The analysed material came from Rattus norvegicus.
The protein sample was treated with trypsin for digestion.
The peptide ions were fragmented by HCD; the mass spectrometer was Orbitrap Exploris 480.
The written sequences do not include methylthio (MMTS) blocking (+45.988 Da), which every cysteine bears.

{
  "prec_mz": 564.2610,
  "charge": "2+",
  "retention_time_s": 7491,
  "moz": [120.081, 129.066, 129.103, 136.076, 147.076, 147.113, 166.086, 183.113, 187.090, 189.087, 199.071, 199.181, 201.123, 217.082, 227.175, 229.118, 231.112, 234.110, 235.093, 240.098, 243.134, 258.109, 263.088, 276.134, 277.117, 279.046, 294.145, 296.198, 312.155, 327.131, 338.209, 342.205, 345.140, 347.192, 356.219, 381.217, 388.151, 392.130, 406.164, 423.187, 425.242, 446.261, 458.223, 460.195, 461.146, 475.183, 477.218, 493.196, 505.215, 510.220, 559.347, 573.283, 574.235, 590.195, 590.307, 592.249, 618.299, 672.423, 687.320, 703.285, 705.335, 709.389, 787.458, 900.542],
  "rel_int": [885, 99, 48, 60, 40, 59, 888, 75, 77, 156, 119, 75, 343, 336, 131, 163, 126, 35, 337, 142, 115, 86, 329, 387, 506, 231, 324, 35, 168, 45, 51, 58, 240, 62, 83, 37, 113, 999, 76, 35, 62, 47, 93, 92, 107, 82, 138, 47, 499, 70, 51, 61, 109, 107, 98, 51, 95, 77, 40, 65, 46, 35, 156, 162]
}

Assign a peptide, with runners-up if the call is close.
LCELLSEQF
ID confidence: secure, 99%

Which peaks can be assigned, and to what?
imm. F at 120.081 | y1 at 166.086 | int. LS-H2O at 183.113 | int. SE-CO at 189.087 | int. SE-H2O at 199.071 | int. LL-CO at 199.181 | int. LS at 201.123 | int. SE at 217.082 | int. LL at 227.175 | a2 at 235.093 | int. EQ-H2O at 240.098 | int. EL at 243.134 | int. EQ at 258.109 | b2 at 263.088 | y2-H2O at 276.134 | y2-NH3 at 277.117 | int. CE at 279.046 | y2 at 294.145 | int. SEQ-H2O at 327.131 | int. ELL-H2O at 338.209 | int. SEQ at 345.140 | int. ELL at 356.219 | b3 at 392.130 | y3-NH3 at 406.164 | y3 at 423.187 | int. LSEQ at 458.223 | a4 at 477.218 | y4-NH3 at 493.196 | b4 at 505.215 | y4 at 510.220 | a5 at 590.307 | b5 at 618.299 | b6-H2O at 687.320 | b6 at 705.335